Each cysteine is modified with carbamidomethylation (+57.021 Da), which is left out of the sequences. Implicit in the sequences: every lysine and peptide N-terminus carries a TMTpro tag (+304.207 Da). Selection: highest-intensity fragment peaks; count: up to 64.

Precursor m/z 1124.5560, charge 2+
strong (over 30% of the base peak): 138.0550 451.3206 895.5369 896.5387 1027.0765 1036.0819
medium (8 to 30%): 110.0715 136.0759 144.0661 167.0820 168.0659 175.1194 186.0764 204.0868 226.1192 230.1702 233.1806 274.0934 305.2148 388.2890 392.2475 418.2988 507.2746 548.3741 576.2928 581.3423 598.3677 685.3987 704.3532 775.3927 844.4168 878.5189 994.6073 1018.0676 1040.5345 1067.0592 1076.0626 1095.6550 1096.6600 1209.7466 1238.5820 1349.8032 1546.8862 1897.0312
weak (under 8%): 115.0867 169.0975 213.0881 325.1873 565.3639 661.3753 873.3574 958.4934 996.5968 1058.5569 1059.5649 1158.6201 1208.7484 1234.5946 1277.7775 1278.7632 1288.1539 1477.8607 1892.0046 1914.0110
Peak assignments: y1 +R (175.12), y5 (598.37), y6 +S (685.40), y8 +PL (895.54), y9 +V (994.61), y10 +T (1095.66), y11 +L (1208.75), b1 +S (392.25), b2 +D (507.27), y5-NH3 (581.34), y8-NH3 (878.52), b3-H3PO4 (576.29), b4-H3PO4 (704.35), b5-H3PO4 (775.39), int. PQV (325.19), tag ion (305.21), y8+i (896.54)
Candidate peptides: {"SDS[+79.9663]QAS[+79.9663]LTVPLSPQVVR": 0.99}
Mods: phosphorylation on S3 and phosphorylation on S6; Calculated monoisotopic mass: 2247.0874 Da; Intensity explained: 33%; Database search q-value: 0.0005; Protein's organism: Homo sapiens; Measured neutral mass: 2247.097 Da

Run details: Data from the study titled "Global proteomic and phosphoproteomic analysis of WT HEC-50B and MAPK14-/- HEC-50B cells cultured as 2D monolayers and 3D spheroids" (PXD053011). The sample under study is from Homo sapiens. Sample conditions: strain: HEC-50B; material: cells; time: 12 days culture; extract: phosphopeptides (Fe-NTA enrichment); mixed conditions: wild type and MAPK14 knockout, 2D monolayer and 3D spheroid; fraction: 3. Proteins were subjected to digestion with trypsin. Tandem mass spectra were obtained on Orbitrap Exploris 480 by means of HCD fragmentation.